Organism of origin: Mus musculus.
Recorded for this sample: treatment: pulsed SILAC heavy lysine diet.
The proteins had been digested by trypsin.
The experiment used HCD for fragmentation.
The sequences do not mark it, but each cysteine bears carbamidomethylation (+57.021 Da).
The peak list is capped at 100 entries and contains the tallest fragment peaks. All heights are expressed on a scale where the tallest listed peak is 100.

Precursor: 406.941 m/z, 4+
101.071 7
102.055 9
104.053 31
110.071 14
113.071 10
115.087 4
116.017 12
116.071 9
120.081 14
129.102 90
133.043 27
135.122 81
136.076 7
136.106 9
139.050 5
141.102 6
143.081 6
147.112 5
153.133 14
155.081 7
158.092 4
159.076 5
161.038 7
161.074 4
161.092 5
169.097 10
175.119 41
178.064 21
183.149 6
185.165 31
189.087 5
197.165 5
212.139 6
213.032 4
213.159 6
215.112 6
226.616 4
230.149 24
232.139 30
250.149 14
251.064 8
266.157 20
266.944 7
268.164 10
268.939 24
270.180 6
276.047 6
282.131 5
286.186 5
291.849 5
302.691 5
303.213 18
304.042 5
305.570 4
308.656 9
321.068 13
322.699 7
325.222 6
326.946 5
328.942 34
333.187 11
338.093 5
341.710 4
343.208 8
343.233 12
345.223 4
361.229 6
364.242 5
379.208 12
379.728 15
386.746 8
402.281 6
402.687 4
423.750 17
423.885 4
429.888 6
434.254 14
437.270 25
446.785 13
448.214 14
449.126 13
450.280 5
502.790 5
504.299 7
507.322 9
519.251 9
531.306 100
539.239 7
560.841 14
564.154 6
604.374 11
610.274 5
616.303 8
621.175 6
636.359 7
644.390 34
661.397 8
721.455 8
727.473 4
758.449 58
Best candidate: CCQDGMTKLPMKR [secure]
PTMs: only the fixed ones | Chemical formula: C64H113N21O20S4 | Monoisotopic mass: 1623.7354 Da | Intensity explained: 31% | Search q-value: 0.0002 | Measured neutral mass: 1623.735 Da
Interpreted peaks:
175.119 y_1
303.213 y_2
434.254 y_3
531.306 y_4
266.157 y_4++
644.390 y_5
322.699 y_5++
386.746 y_6++
437.270 y_7++
291.849 y_7+++
502.790 y_8++
321.068 b_2
449.126 b_3
564.154 b_4
621.175 b_5
158.092 y_1-NH3
286.186 y_2-NH3
133.043 a_1
402.687 p-NH3++++
325.222 internal TKL-H2O
343.233 internal TKL
101.071 Q immonium
104.053 M immonium